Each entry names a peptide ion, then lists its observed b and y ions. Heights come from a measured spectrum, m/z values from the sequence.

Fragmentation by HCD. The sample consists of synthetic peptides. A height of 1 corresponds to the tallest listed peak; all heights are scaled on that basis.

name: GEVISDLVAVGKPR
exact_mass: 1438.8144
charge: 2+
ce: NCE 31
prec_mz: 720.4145
MZ: [187.071, 272.172, 286.140, 399.224, 400.267, 420.277, 457.288, 477.790, 486.256, 521.306, 556.357, 577.848, 601.283, 627.394, 714.367, 726.462, 813.435, 839.546, 884.472, 954.573, 1041.605, 1154.689, 1253.758]
int: [0.37, 0.22, 0.89, 0.14, 0.06, 0.02, 0.36, 0.03, 0.08, 0.18, 0.24, 0.22, 0.14, 0.73, 0.10, 0.45, 0.08, 0.27, 0.06, 0.31, 1.00, 0.37, 0.05]
annotation: ["b2", "y2", "b3", "b4", "y3", "y8^2", "y4", "y9^2", "b5", "y10^2", "y5", "y11^2", "b6", "y6", "b7", "y7", "b8", "y8", "b9", "y9", "y10", "y11", "y12"]

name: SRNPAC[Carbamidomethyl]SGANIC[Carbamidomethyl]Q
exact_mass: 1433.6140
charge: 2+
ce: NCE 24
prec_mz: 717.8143
MZ: [147.076, 244.140, 307.107, 358.183, 420.191, 451.201, 508.222, 526.273, 534.234, 564.764, 644.780, 662.293, 686.304, 749.325, 773.336, 830.357, 901.394, 909.355, 1015.437, 1077.445, 1128.521, 1191.488, 1288.552]
int: [0.23, 0.05, 1.00, 0.13, 0.10, 0.01, 0.14, 0.17, 0.07, 0.29, 0.22, 0.05, 0.20, 0.08, 0.10, 0.03, 0.16, 0.06, 0.22, 0.07, 0.80, 0.03, 0.25]
annotation: ["y1", "b2", "y2", "b3", "y3", "b9^2", "b10^2", "b5", "y4", "b11^2", "b12^2", "y6", "b6", "y7", "b7", "b8", "b9", "y8", "b10", "y10", "b11", "y11", "b12"]

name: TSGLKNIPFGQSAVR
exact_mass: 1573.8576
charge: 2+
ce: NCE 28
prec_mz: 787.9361
MZ: [175.119, 189.087, 246.108, 359.193, 432.257, 487.287, 601.330, 608.844, 617.337, 665.385, 693.896, 714.414, 737.412, 764.405, 861.458, 974.542, 1088.585, 1216.680]
int: [0.06, 0.01, 0.10, 0.09, 0.02, 0.05, 0.14, 0.09, 0.03, 0.02, 0.06, 0.34, 0.03, 0.03, 1.00, 0.13, 0.28, 0.07]
annotation: ["y1", "b2", "b3", "b4", "y4", "b5", "b6", "y11^2", "y6", "y12^2", "y13^2", "b7", "y14^2", "y7", "y8", "y9", "y10", "y11"]

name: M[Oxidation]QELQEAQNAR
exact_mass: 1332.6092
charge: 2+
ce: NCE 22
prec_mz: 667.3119
MZ: [175.119, 246.156, 276.101, 360.199, 405.144, 488.258, 518.228, 559.295, 646.286, 688.337, 775.329, 816.396, 929.480, 1058.522]
int: [0.17, 0.17, 1.00, 0.50, 0.83, 0.50, 0.67, 0.67, 0.50, 1.00, 0.33, 1.00, 0.67, 0.67]
annotation: ["y1", "y2", "b2", "y3", "b3", "y4", "b4", "y5", "b5", "y6", "b6", "y7", "y8", "y9"]

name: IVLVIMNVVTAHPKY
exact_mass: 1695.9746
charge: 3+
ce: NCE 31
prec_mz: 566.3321
MZ: [182.081, 213.160, 308.166, 310.176, 326.244, 407.229, 425.312, 514.780, 544.288, 580.300, 615.325, 636.842, 686.376, 716.373, 742.918, 815.441, 914.509, 1028.552, 1159.593, 1272.677]
int: [0.49, 1.00, 0.04, 0.05, 0.28, 0.23, 0.09, 0.03, 0.09, 0.09, 0.05, 0.22, 0.11, 0.25, 0.21, 0.34, 0.11, 0.21, 0.14, 0.08]
annotation: ["y1", "b2", "y5^2", "y2", "b3", "y3", "b4", "y9^2", "y4", "y10^2", "y5", "y11^2", "y12^2", "y6", "y13^2", "y7", "y8", "y9", "y10", "y11"]

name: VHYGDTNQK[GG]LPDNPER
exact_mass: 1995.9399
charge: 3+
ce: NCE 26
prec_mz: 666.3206
MZ: [175.119, 237.135, 364.172, 394.172, 400.198, 401.214, 420.714, 515.257, 541.783, 572.246, 579.270, 605.812, 630.284, 635.812, 673.294, 713.358, 727.337, 787.337, 798.874, 799.382, 840.421, 880.914, 915.396, 1082.559, 1157.533, 1270.617]
int: [0.03, 0.26, 0.14, 0.01, 0.06, 0.06, 0.05, 0.10, 0.02, 0.04, 0.18, 0.04, 0.05, 0.24, 0.03, 0.03, 1.00, 0.06, 0.02, 0.05, 0.30, 0.22, 0.13, 0.05, 0.04, 0.05]
annotation: ["y1", "b2", "y6^2", "b7^2", "b3", "y3", "y7^2", "y4", "y8^2", "b5", "b9^2", "y9^2", "y5", "b10^2", "b6", "y11^2", "y6", "b7", "b13^2", "y13^2", "y7", "y14^2", "b8", "y8", "b9", "b10"]

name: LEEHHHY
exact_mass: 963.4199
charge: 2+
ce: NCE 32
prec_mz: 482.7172
MZ: [182.081, 243.134, 297.133, 319.140, 361.654, 372.177, 392.180, 426.175, 456.199, 509.235, 593.258, 646.294, 722.300, 783.353, 851.343]
int: [0.27, 0.60, 0.19, 1.00, 0.17, 0.04, 0.17, 0.26, 0.72, 0.20, 0.29, 0.38, 0.41, 0.11, 0.46]
annotation: ["y1", "b2", "y4^2", "y2", "y5^2", "b3", "b6^2", "y6^2", "y3", "b4", "y4", "b5", "y5", "b6", "y6"]